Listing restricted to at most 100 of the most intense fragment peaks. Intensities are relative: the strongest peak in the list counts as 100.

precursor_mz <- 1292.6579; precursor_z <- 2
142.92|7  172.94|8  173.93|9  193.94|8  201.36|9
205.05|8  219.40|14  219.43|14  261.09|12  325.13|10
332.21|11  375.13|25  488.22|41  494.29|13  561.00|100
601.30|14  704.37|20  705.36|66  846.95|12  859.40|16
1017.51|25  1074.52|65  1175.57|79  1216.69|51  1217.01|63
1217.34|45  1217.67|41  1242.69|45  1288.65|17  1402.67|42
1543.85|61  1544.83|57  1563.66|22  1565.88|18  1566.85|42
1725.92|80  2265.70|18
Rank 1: MENILSGNPLLNLTGPSQPQ[+0.9840]ANFK
Posterior probability: 50%
Close rivals: MENILSGNPLLNLTGPSQPQAN[+0.9840]FK (35%)
Positional isomers that this scan does not fully resolve.
Source protein: Spliceosome-associated protein CWC15 homolog (CWC15, Q9P013); Residues: 160-183; Species: Homo sapiens
Fragment annotation (top candidate):
| m/z | ion |
|---|---|
| 705.36 | y6 |
| 1017.51 | y9 +PSQ |
| 1074.52 | y10 +G |
| 1175.57 | y11 +T |
| 1288.65 | y12 +L |
| 1725.92 | y16 |
| 261.09 | b2 +ME |
| 375.13 | b3 +N |
| 488.22 | b4 +I |
| 601.30 | b5 +L |
| 859.40 | b8 +SGN |

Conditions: Source organism: Homo sapiens. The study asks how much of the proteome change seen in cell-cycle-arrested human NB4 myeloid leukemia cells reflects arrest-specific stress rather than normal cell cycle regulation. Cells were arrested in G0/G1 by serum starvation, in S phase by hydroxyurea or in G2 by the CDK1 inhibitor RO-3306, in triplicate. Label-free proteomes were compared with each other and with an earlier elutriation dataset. The sample: strain: NB4; material: cells; medium: RPMI-1640; method: label-free nanoLC-MS/MS, Q Exactive, Top10 HCD. Digested with trypsin. Fragmented by HCD.